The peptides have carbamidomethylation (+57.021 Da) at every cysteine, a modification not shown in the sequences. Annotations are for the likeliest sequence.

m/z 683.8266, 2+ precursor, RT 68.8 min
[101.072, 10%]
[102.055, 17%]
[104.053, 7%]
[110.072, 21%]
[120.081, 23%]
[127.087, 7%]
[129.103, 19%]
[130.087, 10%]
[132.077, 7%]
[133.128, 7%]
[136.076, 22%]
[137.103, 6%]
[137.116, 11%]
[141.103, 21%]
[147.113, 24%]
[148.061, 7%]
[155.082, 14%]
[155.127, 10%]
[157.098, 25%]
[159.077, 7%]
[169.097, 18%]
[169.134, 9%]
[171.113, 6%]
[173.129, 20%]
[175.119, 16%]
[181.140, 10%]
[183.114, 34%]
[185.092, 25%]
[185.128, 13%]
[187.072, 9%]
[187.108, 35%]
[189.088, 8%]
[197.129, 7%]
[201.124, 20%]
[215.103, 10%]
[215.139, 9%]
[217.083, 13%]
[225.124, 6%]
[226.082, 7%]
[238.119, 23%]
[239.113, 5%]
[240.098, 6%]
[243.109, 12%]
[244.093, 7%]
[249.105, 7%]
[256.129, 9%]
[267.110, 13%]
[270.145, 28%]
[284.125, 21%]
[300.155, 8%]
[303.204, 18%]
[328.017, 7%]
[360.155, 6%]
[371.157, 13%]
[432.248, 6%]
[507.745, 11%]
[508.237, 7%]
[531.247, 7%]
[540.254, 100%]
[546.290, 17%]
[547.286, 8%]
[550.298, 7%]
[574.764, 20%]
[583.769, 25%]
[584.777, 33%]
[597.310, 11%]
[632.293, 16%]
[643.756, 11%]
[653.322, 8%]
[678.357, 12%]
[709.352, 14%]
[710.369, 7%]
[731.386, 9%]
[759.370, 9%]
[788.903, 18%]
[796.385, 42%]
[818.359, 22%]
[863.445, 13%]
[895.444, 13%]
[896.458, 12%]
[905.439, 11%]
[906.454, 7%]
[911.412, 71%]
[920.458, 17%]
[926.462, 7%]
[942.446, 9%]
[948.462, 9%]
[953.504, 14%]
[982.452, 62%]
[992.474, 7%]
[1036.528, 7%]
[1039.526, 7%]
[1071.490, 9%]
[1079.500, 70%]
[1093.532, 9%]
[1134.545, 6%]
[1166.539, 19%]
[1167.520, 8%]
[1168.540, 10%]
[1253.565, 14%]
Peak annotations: E immonium (102.06), y(1)-H2O (129.10), y(1)-NH3 (130.09), Y immonium (136.08), internal PA-CO (141.10), y(1) (147.11), internal GV (157.10), internal AD-CO (159.08), internal PA (169.10), a(2) (173.13), b(2)-H2O (183.11), internal SP (185.09), internal AD (187.07), b(2) (201.12), internal NE-H2O (226.08), internal SPA-H2O (238.12), internal NE (244.09), internal SPA (256.13), b(3)-H2O (270.15), internal PAD (284.13), y(3) (303.20), internal SPAD (371.16), y(4) (432.25), y(10)-H2O++ (531.25), y(10)++ (540.25), y(5) (546.29), y(11)-H2O++ (574.76), y(11)++ (583.77), y(6) (709.35), y(7) (796.39), y(8) (911.41), y(9) (982.45), y(10) (1079.50), y(11) (1166.54), y(12) (1253.57)
Candidate: LSSPADSYNEGVK
P(correct): 99%
Mods: none
Elemental formula: C58H91N15O23
Precursor mass error: -1.9 ppm
Share of listed intensity explained: 55%
Bonds covered: 11 of 12
Organism: Homo sapiens

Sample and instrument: Derived from Homo sapiens. Conditions of this sample: material: cultured cells; method: SILAC triplex (light, medium, heavy), Q Exactive HCD DDA; mixed cell types: embryonic stem cells, embryonic stem cell-derived MSC, bone marrow-derived MSC; extract: cytosolic protein fraction; fraction: 1. Which fragmentation method? HCD.